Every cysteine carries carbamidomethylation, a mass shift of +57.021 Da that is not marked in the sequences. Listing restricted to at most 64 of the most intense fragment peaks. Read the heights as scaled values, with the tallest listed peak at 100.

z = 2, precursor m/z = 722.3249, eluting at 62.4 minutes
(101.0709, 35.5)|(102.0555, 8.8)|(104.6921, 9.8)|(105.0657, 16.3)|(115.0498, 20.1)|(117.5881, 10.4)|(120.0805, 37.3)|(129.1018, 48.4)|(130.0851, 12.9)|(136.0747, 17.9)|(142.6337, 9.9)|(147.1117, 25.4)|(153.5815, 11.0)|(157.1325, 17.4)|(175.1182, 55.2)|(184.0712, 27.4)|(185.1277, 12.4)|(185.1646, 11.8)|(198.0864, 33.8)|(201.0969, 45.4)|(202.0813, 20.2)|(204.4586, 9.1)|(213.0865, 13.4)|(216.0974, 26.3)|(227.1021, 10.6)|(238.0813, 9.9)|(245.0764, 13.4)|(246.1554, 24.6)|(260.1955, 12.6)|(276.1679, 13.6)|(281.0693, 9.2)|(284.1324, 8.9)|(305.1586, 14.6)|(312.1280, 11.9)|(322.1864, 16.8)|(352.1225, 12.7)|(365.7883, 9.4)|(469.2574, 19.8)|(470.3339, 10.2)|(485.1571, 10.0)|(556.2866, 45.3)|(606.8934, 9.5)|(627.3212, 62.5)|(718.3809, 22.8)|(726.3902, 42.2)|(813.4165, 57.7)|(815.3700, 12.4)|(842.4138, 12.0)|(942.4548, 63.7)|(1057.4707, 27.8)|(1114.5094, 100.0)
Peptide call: GGSQGDESVASFFR
Conf.: 0.99
Not ruled out: none
Calculated mass: 1442.6426 Da
Explained intensity: 60%
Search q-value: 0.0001
Source protein: Coproporphyrinogen III oxidase (hemY, A0A0K2G9A8)
Residues: 145-158
Observed mass: 1442.635 Da
Residues whose order the peaks leave open: G5-D6
Peaks accounted for: 101.07 imm(Q), 102.06 imm(E), 115.05 b2, 120.08 imm(F), 175.12 y1, 184.07 b3-18, 198.09 int SQ-18, 202.08 b3, 216.10 int SQ, 245.08 int DE, 305.16 y2-17, 312.13 b4-18, 322.19 y2, 469.26 y3, 485.16 b6-17, 556.29 y4, 627.32 y5, 726.39 y6, 813.42 y7, 942.45 y8, 1114.51 y10

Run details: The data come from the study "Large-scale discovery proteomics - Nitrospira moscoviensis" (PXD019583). The sample was taken from Nitrospira moscoviensis. Conditions of this sample: run type: fraction series; strain: M-1; genome: NZ_CP011801.1; material: cells; medium: NOB mineral salts medium with nitrite; setting: membrane bioreactor, steady state; extract: soluble protein fraction, high pH reversed-phase fractionated; fraction: high pH fraction 4. Proteolysis: trypsin. Acquired on Q Exactive.